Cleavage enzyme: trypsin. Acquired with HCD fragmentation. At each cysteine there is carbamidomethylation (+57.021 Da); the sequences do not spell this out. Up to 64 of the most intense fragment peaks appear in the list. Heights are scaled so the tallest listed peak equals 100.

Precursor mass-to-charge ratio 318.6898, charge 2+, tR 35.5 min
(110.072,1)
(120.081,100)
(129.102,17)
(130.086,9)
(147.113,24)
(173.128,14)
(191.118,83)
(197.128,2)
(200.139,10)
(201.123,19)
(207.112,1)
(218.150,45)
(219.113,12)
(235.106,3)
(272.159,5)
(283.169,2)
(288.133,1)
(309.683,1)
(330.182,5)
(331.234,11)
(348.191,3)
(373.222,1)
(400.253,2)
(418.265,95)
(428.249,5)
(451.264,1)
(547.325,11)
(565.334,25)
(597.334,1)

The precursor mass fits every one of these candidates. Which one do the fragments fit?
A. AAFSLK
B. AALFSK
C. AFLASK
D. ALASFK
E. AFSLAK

Answer: E
b and y ions with a match: 3 for A, 3 for B, 5 for C, 3 for D and 7 for E.

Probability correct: 99%
Marked peaks: 120.08 is immonium F | 129.10 is y1-18 | 130.09 is y1-17 | 147.11 is y1 | 191.12 is a2 | 200.14 is y2-18 | 201.12 is y2-17 | 207.11 is internal FS-28 | 218.15 is y2 | 219.11 is b2 | 235.11 is internal FS | 272.16 is internal SLA | 283.17 is y5^2 | 288.13 is b3-18 | 309.68 is precursor-18^2 | 330.18 is internal FSL-18 | 331.23 is y3 | 348.19 is internal FSL | 400.25 is y4-18 | 418.27 is y4 | 547.33 is y5-18 | 565.33 is y5